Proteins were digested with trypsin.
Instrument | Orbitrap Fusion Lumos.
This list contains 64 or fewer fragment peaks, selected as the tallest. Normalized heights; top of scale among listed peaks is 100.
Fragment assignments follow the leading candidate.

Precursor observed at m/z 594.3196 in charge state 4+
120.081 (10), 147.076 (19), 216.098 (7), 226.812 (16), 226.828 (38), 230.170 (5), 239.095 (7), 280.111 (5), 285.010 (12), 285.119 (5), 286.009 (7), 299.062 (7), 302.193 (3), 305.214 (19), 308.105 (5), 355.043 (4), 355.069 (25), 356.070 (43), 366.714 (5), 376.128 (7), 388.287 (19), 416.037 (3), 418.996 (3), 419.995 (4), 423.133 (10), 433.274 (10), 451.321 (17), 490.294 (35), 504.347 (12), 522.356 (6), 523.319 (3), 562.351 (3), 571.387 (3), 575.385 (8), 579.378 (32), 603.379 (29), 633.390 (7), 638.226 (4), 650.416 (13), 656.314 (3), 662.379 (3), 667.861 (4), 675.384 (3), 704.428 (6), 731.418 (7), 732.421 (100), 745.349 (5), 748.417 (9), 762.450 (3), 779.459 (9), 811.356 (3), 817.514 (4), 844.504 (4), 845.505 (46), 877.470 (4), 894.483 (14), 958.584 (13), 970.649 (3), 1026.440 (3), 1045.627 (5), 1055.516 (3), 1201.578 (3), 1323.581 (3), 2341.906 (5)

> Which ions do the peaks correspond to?
147.076 (y1 +Q); 579.378 (y2 +K(+304.21)); 650.416 (y3 +A); 779.459 (y4 +E); 894.483 (y5 +D); 1201.578 (y7 +C(+57.02)F); 433.274 (b1 +(+304.21)-Q); 490.294 (b2 +G); 603.379 (b3 +L); 732.421 (b4 +E); 845.505 (b5 +I); 958.584 (b6 +I); 1045.627 (b7 +S); 562.351 (y2-NH3); 633.390 (y3-NH3); 656.314 (y8-H2O 2+); 575.385 (a3); 704.428 (a4); 817.514 (a5); 216.098 (internal SQ); 280.111 (internal C(+57.02)F-CO); 308.105 (internal C(+57.02)F); 376.128 (internal SQC(+57.02)); 423.133 (internal C(+57.02)FD); 504.347 (internal AK(+304.21)); 748.417 (internal DEAK(+304.21)); 120.081 (imm F); 305.214 (tag ion)

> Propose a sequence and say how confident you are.
1. (+304.21)-QGLEIISQC(+57.02)FDEAK(+304.21)Q (very strong, 99%)

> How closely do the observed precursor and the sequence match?
Referenced to the computed m/z of 594.3197, the error is -0.1 ppm.

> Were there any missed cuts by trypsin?
The count is 1, after K14.

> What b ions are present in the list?
b1, b2, b3, b4, b5, b6 and b7.

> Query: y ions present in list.
y1, y2, y3, y4, y5 and y7.